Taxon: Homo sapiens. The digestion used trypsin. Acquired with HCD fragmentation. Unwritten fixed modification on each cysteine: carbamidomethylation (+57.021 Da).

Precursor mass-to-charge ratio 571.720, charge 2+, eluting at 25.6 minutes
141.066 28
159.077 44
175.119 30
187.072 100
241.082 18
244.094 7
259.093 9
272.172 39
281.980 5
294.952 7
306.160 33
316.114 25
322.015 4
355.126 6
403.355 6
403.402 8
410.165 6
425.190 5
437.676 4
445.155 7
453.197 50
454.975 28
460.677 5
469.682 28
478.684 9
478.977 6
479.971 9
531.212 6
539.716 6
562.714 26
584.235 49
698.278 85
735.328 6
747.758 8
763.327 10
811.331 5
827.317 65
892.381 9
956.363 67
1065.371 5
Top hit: GEEENMM[Oxidation]MR 0.80; or GEEENMMM[Oxidation]R 0.10; or GEEENM[Oxidation]MMR 0.05
Localization is not certain.
From protein: Probable ATP-dependent RNA helicase DDX20 (DDX20, Q9UHI6)
Observed mass: 1141.425 Da
Marked peaks (best match):
141.066 28 ?
159.077 44 a2
175.119 30 y1
187.072 100 b2
241.082 18 int(EE-H2O)
244.094 7 int(EN)
259.093 9 int(EE)
272.172 39 ?
281.980 5 ?
294.952 7 ?
306.160 33 y2
316.114 25 b3
322.015 4 ?
355.126 6 ?
403.355 6 ?
403.402 8 ?
410.165 6 ?
425.190 5 ?
437.676 4 ?
445.155 7 b4
453.197 50 y3
454.975 28 ?
460.677 5 ?
469.682 28 y7-H2O^2
478.684 9 y7^2
478.977 6 ?
479.971 9 ?
531.212 6 ?
539.716 6 parent-CH4SO^2
562.714 26 parent-H2O^2
584.235 49 y4
698.278 85 y5
735.328 6 ?
747.758 8 ?
763.327 10 y6-CH4SO
811.331 5 ?
827.317 65 y6
892.381 9 ?
956.363 67 y7
1065.371 5 ?